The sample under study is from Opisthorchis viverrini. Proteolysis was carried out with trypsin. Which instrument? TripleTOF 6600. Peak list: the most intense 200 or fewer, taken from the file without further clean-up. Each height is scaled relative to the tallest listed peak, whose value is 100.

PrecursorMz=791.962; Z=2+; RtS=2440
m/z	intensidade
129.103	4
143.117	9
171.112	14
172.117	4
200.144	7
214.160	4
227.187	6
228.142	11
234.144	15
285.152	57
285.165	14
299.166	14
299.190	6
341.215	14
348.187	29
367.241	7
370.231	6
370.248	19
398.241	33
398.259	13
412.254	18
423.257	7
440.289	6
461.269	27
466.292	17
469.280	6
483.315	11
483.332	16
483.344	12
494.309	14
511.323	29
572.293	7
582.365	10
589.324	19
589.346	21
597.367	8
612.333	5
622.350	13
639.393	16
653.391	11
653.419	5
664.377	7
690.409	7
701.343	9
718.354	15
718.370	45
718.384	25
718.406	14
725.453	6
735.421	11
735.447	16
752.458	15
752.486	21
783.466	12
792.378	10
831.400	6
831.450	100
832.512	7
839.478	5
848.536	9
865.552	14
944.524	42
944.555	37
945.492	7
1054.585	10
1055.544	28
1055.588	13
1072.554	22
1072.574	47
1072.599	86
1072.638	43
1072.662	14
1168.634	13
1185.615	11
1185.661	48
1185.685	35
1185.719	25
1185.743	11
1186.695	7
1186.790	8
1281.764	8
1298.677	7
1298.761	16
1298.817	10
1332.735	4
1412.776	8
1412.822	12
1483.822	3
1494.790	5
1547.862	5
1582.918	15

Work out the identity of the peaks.
m/z 831.450: y7
m/z 1072.599: y9
m/z 285.152: b3
m/z 718.370: y6
m/z 944.555: y8
m/z 1185.685: y10
m/z 398.241: b4
m/z 348.187: y3
m/z 511.323: b5
m/z 461.269: y4
m/z 589.324: y5
m/z 412.254: internal ANLL
m/z 1298.761: y11
m/z 639.393: b6
m/z 735.447: b7-17
m/z 752.458: b7
m/z 1582.918: prec
m/z 234.144: y2
m/z 171.112: b2
m/z 341.215: internal NLL
m/z 865.552: b8
m/z 622.350: b6-17
m/z 1055.588: y9-17
m/z 1168.634: y10-17
m/z 1412.822: y12
m/z 1054.585: y9-18
m/z 848.536: b8-17
m/z 143.117: a2
m/z 701.343: y6-17
m/z 1281.764: y11-17
m/z 1186.695: y10 isotope
m/z 572.293: y5-17
m/z 129.103: y1-18
m/z 172.117: b2 isotope
m/z 1332.735: b12-17
m/z 1483.822: y13

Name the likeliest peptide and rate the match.
VANLLQLIEQINSK (99%)

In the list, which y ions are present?
y2, y3, y4, y5, y6, y7, y8, y9, y10, y11, y12 and y13.

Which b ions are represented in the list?
b2, b3, b4, b5, b6, b7 and b8.

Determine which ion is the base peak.
mz=831.450; ion=y7; description=the last 7 residues (IEQINSK), charge 1+